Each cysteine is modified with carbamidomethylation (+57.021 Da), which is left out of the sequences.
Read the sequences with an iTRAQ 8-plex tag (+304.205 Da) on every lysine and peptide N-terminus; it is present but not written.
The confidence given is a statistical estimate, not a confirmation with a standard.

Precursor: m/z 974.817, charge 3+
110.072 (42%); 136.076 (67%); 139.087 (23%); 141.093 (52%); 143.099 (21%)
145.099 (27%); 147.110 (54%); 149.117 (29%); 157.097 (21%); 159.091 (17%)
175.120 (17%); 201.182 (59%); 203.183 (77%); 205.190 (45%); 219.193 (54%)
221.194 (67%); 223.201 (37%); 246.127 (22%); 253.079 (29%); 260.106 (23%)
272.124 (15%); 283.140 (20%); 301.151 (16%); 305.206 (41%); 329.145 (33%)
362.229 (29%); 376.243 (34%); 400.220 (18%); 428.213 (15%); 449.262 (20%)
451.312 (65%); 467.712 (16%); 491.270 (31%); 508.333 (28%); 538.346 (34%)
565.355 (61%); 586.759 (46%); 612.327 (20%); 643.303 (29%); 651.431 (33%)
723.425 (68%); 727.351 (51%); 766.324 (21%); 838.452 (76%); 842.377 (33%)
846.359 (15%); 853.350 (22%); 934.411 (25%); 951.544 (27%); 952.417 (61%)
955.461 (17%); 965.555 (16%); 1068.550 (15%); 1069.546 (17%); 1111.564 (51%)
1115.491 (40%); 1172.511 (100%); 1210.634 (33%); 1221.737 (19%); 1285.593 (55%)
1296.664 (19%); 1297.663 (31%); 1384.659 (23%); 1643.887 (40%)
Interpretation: ADCDSVYGIVGDGVVCIDGTGGK (prob. 0.99)
PTMs: only the fixed ones
Calculated mass: 2921.4360 Da
Backbone bonds with an ion: 17 of 22
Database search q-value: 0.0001
Protein match: Chymotrypsin BI (Q00871)
Species: Penaeus vannamei
Observed mass: 2921.429 Da
Peptide ends: one end was not made by the enzyme
Ion assignments: imm(Y) at 136.076, int(VGD) at 272.124, int(VGDG) at 329.145, b1 at 376.243, y1 at 451.312, b2 at 491.270, y2 at 508.333, y3 at 565.355, y5 at 723.425, b4 at 766.324, y6 at 838.452, b5 at 853.350, b6-H2O at 934.411, y7 at 951.544, b6 at 952.417, y8 at 1111.564, b7 at 1115.491, b8 at 1172.511, y9 at 1210.634, b9 at 1285.593, b10 at 1384.659

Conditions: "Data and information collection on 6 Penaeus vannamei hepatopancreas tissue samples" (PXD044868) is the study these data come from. The material is from Penaeus vannamei. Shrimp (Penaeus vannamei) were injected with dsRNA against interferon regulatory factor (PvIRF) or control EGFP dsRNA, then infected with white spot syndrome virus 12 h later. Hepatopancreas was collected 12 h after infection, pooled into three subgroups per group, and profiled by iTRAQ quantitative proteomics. Sample conditions: material: hepatopancreas; treatment: white spot syndrome virus infection; time: 12 h post infection. Protease used: trypsin. Instrument of acquisition: Q Exactive HF.